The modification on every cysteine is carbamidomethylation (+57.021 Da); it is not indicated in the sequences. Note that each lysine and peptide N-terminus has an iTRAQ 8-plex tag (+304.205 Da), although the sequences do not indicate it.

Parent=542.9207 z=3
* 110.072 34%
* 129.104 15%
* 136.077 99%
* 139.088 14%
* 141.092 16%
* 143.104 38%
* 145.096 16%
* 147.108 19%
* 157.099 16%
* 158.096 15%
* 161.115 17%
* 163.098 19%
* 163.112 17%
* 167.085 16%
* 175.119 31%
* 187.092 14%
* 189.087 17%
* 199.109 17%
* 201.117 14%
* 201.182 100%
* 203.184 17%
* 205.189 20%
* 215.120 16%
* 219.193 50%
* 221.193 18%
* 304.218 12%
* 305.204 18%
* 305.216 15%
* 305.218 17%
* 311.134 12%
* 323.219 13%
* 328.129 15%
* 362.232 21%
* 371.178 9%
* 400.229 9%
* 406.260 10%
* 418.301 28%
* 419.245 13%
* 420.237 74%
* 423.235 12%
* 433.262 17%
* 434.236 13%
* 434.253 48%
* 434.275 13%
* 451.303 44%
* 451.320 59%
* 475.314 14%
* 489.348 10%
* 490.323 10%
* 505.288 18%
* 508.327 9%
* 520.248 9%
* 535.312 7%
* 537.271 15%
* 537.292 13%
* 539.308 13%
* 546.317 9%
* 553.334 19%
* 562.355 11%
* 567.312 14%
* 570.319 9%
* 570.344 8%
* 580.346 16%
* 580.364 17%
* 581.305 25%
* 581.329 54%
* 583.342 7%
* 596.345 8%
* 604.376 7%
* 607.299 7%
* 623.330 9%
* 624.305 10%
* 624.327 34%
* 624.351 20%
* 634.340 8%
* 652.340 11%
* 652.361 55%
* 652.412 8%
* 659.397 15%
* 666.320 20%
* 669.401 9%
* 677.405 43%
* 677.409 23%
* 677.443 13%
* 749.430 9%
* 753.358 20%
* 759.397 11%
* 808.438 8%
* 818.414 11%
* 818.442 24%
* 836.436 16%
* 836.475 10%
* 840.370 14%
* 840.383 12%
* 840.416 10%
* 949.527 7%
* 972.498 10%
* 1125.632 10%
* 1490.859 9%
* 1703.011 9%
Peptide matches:
1. DFGYSSENFTR	high, 99%
PTMs: only the fixed ones
Chemical formula: C65[13C]7H103N18[15N]O24
Intensity explained: 20%
Bonds covered: 9 of 10
Residues the ladder does not order: F9-T10
Peaks accounted for: 175.12 [y1], 423.24 [y3], 537.27 [y4], 666.32 [y5], 753.36 [y6], 840.38 [y7], 420.24 [b1], 567.31 [b2], 624.33 [b3], 158.10 [y1-NH3], 520.25 [y4-NH3], 539.31 [a2], 596.35 [a3], 136.08 [imm. Y], 305.22 [cleaved tag]
Another precursor seems to contribute: EFAPSIPEK (3+, m/z 542.64): 451.32 [y1], 580.36 [y2], 581.33 [b2], 652.36 [b3], 677.41 [y3], 836.44 [b5], 949.53 [b6]

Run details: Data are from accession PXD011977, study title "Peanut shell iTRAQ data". The sample was taken from Arachis hypogaea. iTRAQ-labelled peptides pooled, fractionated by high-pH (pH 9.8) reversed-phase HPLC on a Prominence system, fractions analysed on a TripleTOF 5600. Sample conditions: run type: fraction series; material: shell; extract: high-pH reversed-phase peptide fraction; itraq channels: mixed treatment conditions. Proteins were proteolysed with trypsin. Data were collected on TripleTOF 5600.